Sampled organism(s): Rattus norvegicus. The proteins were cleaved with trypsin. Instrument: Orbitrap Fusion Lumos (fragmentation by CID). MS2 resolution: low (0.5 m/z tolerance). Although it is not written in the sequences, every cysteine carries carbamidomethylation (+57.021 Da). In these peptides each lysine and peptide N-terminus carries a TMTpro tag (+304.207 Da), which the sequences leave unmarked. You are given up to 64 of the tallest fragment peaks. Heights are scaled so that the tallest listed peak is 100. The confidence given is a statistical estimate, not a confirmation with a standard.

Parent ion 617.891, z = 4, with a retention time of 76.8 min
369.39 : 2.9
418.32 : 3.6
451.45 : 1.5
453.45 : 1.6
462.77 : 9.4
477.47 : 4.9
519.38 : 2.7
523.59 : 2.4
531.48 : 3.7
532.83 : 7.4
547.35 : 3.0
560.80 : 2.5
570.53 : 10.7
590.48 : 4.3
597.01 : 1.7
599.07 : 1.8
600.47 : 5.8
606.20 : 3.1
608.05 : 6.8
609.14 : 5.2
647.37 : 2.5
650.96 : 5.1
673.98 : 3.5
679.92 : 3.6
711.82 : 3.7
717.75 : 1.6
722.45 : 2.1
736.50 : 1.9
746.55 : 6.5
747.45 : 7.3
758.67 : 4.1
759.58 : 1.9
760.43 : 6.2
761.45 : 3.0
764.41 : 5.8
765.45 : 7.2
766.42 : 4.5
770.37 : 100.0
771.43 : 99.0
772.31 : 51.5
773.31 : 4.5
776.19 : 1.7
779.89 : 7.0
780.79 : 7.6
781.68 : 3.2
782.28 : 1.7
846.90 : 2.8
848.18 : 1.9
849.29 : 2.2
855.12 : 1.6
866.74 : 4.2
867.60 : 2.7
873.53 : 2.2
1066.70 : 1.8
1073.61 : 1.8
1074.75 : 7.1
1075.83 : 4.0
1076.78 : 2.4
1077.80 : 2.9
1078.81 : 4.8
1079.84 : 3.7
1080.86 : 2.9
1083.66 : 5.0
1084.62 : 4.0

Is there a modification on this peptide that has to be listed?
No, none to report.

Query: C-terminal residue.
Arginine, i.e. R.

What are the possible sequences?
KSEKPLILQSLGSR
How sure: confident, 99%

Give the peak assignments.
462.77	b4+++
519.38	y5
570.53	b7+++
647.37	y6
758.67	y11++
760.43	y7
761.45	y7 13C
873.53	y8
1083.66	y10
1084.62	y10 13C

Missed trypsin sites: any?
Yes, 1; the enzyme did not cut after K1.

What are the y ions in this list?
y5, y6, y7, y8, y10 and y11.

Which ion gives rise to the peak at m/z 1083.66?
m/z 1083.66 is identified as y10, representing the last 10 residues (PLILQSLGSR), charge 1+.